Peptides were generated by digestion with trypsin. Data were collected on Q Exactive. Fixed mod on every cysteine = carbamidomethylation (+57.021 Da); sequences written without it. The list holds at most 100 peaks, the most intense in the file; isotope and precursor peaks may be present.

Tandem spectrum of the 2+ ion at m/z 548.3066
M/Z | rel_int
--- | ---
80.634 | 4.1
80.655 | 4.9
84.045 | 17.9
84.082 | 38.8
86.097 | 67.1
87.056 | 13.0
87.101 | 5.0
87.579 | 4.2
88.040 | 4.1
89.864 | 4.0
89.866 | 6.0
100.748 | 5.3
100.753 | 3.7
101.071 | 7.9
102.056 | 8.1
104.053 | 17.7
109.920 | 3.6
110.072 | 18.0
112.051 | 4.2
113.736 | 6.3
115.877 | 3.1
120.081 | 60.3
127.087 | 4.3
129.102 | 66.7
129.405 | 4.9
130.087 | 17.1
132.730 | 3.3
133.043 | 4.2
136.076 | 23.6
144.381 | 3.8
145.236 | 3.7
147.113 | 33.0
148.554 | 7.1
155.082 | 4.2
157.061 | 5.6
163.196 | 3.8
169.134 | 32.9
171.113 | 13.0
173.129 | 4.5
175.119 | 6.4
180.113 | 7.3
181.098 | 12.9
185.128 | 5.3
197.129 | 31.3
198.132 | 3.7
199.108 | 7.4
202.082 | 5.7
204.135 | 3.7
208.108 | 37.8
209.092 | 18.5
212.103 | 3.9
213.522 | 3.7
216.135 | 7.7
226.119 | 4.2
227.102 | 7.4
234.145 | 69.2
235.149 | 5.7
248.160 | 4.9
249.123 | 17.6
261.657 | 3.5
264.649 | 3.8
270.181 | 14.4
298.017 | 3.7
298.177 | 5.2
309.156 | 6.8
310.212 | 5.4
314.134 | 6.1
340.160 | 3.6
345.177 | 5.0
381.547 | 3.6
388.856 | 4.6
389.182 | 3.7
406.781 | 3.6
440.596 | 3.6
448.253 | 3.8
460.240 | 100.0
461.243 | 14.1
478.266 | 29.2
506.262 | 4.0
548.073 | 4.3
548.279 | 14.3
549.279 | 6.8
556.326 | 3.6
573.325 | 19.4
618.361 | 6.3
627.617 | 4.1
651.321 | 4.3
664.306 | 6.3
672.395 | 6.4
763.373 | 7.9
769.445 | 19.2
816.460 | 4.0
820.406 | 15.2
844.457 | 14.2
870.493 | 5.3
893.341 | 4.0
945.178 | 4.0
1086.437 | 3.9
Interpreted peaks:
147.113: y1 +K
234.145: y2 +S
460.240: y4 +PE
573.325: y5 +I
672.395: y6 +V
769.445: y7 +P
870.493: y8 +T
226.119: b2 +QP
129.102: y1-H2O
130.087: y1-NH3
216.135: y2-H2O
345.177: y3-H2O
208.108: b2-H2O
209.092: b2-NH3
309.156: b3-H2O
506.262: b5-NH3
618.361: b6-H2O
844.457: b8-H2O
101.071: a1
298.177: internal TPV
310.212: internal PVI
314.134: internal PES
84.045: immonium E-H2O
84.082: immonium K-NH3
86.097: immonium L/I
102.056: immonium E
87.101: immonium L/I 13C
235.149: y2 13C
461.243: y4 13C
Possible sequences:
* QPTPVIPESK, 0.99
Elemental formula: C49H82N12O16
Monoisotopic mass: 1094.5972 Da
Error: +1.3 ppm
Explained intensity: 52%
Bond coverage: 7 of 9
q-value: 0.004
Neutral mass: 1094.599 Da
Specificity: one end was not made by the enzyme